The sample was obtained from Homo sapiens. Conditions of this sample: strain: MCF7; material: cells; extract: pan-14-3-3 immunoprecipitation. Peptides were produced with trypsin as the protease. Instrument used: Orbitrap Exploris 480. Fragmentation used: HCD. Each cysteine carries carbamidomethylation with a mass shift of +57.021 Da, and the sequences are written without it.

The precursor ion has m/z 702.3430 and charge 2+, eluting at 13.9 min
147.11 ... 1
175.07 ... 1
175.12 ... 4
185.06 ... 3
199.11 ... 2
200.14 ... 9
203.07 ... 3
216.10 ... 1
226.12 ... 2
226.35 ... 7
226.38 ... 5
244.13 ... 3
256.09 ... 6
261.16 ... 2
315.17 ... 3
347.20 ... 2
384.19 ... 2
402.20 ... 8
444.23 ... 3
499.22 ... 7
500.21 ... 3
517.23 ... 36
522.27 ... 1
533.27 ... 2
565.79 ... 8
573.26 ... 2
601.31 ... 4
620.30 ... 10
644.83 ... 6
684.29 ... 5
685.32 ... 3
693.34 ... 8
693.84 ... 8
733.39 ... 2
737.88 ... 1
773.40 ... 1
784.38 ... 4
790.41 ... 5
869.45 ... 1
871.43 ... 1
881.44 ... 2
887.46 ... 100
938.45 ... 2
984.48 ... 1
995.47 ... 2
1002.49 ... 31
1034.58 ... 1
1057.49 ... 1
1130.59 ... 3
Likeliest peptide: DSAKDPGISGEATR
Estimated confidence: 99%
Molecular formula: C56H94N18O24
Calculated mass: 1402.6688 Da
Bond coverage: 11 of 13
From protein: Serine/threonine-protein kinase MRCK gamma (CDC42BPG, Q6DT37)
Taxon: Homo sapiens
Neutral mass: 1402.671 Da
Peak labels: 175.07 a2, 175.12 y1, 185.06 b2-H2O, 200.14 int AK, 203.07 b2, 244.13 int KD, 256.09 b3-H2O, 315.17 int AKD, 347.20 y3, 384.19 b4-H2O, 402.20 b4, 444.23 y9 2+, 499.22 b5-H2O, 517.23 b5, 533.27 y5, 565.79 y11 2+, 601.31 y12 2+, 620.30 y6, 644.83 y13 2+, 693.34 precursor-H2O 2+, 693.84 precursor-H2O 2+ isotope, 733.39 y7, 784.38 b8, 790.41 y8, 869.45 y9-H2O, 887.46 y9, 984.48 y10-H2O, 1002.49 y10, 1057.49 b11, 1130.59 y11